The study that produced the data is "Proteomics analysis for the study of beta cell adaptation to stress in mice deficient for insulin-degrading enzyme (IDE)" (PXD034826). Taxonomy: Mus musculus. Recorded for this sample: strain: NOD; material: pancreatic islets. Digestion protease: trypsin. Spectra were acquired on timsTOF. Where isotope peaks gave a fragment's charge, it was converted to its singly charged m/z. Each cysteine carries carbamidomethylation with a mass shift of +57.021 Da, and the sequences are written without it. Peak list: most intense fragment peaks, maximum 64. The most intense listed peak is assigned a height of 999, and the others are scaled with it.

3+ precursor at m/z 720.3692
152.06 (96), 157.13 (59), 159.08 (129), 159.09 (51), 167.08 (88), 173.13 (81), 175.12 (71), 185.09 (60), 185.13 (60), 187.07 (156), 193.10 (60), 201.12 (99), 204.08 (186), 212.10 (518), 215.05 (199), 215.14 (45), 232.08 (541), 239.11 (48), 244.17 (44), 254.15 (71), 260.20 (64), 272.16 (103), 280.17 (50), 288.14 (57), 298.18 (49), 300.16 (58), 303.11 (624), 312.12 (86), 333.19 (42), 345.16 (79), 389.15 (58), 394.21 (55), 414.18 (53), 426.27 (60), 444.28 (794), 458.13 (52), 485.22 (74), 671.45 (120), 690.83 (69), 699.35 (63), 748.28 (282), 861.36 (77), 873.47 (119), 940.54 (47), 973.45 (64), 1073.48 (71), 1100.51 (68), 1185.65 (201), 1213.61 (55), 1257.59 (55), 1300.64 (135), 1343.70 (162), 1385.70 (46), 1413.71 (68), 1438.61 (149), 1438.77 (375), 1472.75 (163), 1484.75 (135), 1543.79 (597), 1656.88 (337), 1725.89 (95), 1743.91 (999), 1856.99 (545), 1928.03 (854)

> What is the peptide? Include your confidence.
ACALSIAESCRPGDKVPSIK
P(correct): 0.99

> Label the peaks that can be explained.
internal AL-CO: 157.13
internal PS-H2O: 167.08
internal LS-CO: 173.13
internal PS: 185.09
internal AL: 185.13
internal LS: 201.12
a2: 204.08
b2: 232.08
internal ALS-H2O: 254.15
y2: 260.20
internal ALS: 272.16
internal PSI-H2O: 280.17
internal PSI: 298.18
b3: 303.11
internal CAL: 345.16
y4-H2O: 426.27
y4: 444.28
b5-H2O: 485.22
y6: 671.45
y9: 940.54
y12: 1343.70
y13: 1472.75
y14: 1543.79
y15: 1656.88
y16-H2O: 1725.89
y16: 1743.91
y17: 1856.99
y18: 1928.03

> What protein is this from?
Succinate dehydrogenase [ubiquinone] flavoprotein subunit, mitochondrial (Sdha, Q8K2B3), residues 466 to 485.

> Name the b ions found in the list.
b2 and b3.

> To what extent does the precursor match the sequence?
Expected m/z 720.3698; deviation -0.8 ppm.